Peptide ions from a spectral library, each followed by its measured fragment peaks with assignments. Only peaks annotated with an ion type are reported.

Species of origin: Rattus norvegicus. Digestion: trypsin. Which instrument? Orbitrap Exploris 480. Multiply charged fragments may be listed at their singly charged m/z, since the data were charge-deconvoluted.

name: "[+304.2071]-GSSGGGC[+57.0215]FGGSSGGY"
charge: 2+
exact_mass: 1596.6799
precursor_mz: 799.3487
peak_mz: [120.080,136.075,182.081,184.071,202.082,239.102,262.118,296.123,305.213,362.235,449.267,470.188,518.290,536.297,593.320,650.341,707.363,839.400,867.393,986.468,1014.460,1071.483]
rel: [87,66,63,7,14,35,9,11,6,14,12,7,6,6,19,24,52,43,100,15,16,23]
assignment: ["F immonium","Y immonium","y1","int SGG-H2O","int SGG","y2","int FGG","y3","cleaved tag","b1","b2","y5","b3-H2O","b3","b4","b5","b6","a7","b7","a8","b8","b9"]
Assignment confidence: 0.99

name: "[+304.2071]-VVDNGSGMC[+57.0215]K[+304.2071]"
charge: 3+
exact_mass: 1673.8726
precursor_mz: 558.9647
peak_mz: [144.076,145.061,161.074,172.071,189.069,215.102,226.163,230.075,287.098,292.080,297.664,305.214,329.145,376.287,404.282,451.319,503.350,594.325,611.348,618.377,732.419,742.388,789.440,799.411,848.475,858.462,859.447,876.472,915.480,916.467,933.493]
rel: [2,2,6,2,2,3,2,4,2,2,4,17,2,11,53,56,36,3,100,41,9,8,21,9,3,11,2,7,8,7,24]
assignment: ["int NG-CO","int GS","int GM-CO","int NG","int GM","int VD","y1^2+","int DN","int DNG","int MC[+57.0215]","y2-NH3^2+","cleaved tag","int VDN","a1","b1","y1","b2","y2-NH3","y2","b3","b4","y3","b5","y4","a6","b6-H2O","b6-NH3","b6","b7-H2O","b7-NH3","b7"]
Assignment confidence: 0.99